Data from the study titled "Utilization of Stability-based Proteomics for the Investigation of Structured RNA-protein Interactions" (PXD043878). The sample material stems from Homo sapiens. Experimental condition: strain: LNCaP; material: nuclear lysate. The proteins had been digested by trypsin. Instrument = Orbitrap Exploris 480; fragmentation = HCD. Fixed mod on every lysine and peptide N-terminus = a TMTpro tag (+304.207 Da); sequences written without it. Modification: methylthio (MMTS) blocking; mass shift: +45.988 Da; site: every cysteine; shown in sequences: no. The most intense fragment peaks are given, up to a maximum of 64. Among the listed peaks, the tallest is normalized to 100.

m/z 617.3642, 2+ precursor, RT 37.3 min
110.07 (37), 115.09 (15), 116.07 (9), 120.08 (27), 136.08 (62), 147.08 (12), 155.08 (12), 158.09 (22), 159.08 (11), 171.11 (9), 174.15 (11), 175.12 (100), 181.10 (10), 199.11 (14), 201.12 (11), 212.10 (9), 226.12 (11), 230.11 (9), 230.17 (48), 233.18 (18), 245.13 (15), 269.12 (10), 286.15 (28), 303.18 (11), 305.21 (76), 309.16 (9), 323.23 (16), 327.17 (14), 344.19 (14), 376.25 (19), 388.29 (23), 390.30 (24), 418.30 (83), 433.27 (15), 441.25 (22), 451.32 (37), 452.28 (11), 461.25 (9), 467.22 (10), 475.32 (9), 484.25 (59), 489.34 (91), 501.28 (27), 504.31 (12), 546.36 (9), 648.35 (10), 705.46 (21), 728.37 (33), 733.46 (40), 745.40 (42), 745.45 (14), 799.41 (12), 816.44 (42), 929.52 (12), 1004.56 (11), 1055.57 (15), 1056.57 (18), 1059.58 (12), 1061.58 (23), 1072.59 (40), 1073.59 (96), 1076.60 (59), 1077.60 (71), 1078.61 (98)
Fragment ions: 175.12 y1 +R; 303.18 y2 +Q; 501.28 y4 +PT; 648.35 y5 +F; 745.40 y6 +P; 816.44 y7 +A; 418.30 b1 +L; 489.34 b2 +A; 733.46 b4 +PF; 158.09 y1-NH3; 286.15 y2-NH3; 484.25 y4-NH3; 728.37 y6-NH3; 799.41 y7-NH3; 390.30 a1; 705.46 a4; 309.16 PTQ-H2O internal; 327.17 PTQ internal; 120.08 Imm-F; 305.21 tag ion
Leading candidate: LAPFPTQR, probability 99%
Modified residues: only the fixed ones | Formula: C51[13C]7H93N13[15N]2O14 | Error: -5.1 ppm | Matched intensity: 43% | Bonds covered: 6 of 7 | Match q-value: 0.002 | Organism: Homo sapiens | Observed mass: 1232.714 Da | Peptide ends: one end was not made by the enzyme | Order not shown by the fragments: P5-T6